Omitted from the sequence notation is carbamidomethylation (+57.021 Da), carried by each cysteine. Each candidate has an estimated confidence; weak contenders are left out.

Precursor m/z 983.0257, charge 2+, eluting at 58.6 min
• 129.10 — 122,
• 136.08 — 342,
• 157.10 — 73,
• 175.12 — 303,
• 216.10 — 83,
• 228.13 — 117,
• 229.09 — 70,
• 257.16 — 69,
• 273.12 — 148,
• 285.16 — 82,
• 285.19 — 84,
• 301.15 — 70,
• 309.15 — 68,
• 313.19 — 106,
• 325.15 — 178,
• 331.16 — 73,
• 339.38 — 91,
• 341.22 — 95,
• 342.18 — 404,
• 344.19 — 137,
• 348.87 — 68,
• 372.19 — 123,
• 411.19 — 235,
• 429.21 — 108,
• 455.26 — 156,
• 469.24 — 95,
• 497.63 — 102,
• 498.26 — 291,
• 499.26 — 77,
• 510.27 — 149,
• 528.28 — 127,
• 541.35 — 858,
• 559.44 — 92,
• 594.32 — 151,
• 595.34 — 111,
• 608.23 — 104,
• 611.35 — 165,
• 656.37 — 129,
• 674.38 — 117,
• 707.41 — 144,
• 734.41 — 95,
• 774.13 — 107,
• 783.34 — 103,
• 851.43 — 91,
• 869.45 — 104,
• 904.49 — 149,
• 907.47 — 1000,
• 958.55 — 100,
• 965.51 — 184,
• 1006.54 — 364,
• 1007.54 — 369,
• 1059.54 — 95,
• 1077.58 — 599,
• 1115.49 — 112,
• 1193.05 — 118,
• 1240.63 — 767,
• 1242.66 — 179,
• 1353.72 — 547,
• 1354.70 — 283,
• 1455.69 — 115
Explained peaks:
- y9, 907.47
- y5, 541.35
- y12, 1240.63
- y11, 1077.58
- y13, 1353.72
- int. LNN, 342.18
- y10 iso1, 1007.54
- y10, 1006.54
- Imm-Y, 136.08
- y1, 175.12
- b5, 498.26
- b6, 611.35
- int. LNNL, 455.26
- b6-NH3, 594.32
- y17(2+), 904.49
- b7-NH3, 707.41
- y6, 656.37
- a2, 129.10
- int. LN, 228.13
- int. NLL, 341.22
- int. AVGG, 285.16
- b2, 157.10
- int. NN, 229.09
- y2-NH3, 257.16
ID: GVLNNLLYAVGGHDGPLVR picked at isotope +1
Posterior probability: 0.90
Modifications: none
Monoisotopic mass: 1963.0639 Da
Explained intensity: 64%
Species: Homo sapiens
Observed mass: 1964.037 Da (M+1 peak)

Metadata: Organism of origin: Homo sapiens. The technique used to fragment the peptides was HCD.